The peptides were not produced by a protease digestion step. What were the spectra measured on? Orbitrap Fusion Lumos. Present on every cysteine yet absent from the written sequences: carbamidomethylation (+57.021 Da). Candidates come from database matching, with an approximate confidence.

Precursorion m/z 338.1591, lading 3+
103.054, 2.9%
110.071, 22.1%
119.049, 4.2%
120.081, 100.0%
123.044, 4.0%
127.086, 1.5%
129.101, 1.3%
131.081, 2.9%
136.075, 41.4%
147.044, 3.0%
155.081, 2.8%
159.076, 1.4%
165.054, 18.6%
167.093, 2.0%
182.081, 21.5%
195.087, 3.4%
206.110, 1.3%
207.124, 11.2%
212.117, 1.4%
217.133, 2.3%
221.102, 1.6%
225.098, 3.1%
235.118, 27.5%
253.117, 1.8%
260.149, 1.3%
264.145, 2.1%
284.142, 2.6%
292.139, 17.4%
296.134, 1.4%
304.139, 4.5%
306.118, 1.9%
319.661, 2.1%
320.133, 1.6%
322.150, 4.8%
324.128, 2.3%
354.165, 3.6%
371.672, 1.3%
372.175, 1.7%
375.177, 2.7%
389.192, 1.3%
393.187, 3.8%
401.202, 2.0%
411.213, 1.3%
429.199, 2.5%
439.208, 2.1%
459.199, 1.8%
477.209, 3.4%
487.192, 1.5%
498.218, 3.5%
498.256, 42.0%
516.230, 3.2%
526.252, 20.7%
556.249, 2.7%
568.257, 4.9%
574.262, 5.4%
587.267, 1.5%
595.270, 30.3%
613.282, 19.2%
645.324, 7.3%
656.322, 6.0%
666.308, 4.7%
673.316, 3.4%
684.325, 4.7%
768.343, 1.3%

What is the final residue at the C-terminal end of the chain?
Tyrosine (Y).

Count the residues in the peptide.
The peptide is 9 residues long.

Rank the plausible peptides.
1. FPGHPHSAY | 0.99

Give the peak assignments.
110.07 H immonium; 120.08 F immonium; 127.09 internal PG-CO; 131.08 internal SA-CO; 136.08 Y immonium; 155.08 internal PG; 159.08 internal SA; 167.09 internal GH-CO; 182.08 y1; 195.09 internal GH; 207.12 internal HP-CO; 217.13 a2; 225.10 internal HS; 235.12 internal HP; 253.12 y2; 284.14 b3-H2O; 292.14 internal PGH; 296.13 internal HSA; 304.14 internal PHS-H2O; 322.15 internal PHS; 371.67 b7-H2O(2+); 372.18 internal HPH; 389.19 internal PGHP; 393.19 internal PHSA; 411.21 a4; 429.20 internal GHPH; 439.21 b4; 459.20 y4-H2O; 477.21 y4; 526.25 internal PGHPH; 556.25 y5-H2O; 574.26 y5; 613.28 internal PGHPHS; 645.32 a6; 673.32 b6; 768.34 y7

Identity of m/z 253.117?
What appears at m/z 253.117 is y2, namely the last 2 residues (AY), charge 1+.

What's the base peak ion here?
Ion: F immonium. m/z: 120.081. Corresponds to the immonium ion of phenylalanine.

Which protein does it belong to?
Prolow-density lipoprotein receptor-related protein 1 (LRP1, Q07954, Homo sapiens), residues 3882 to 3890.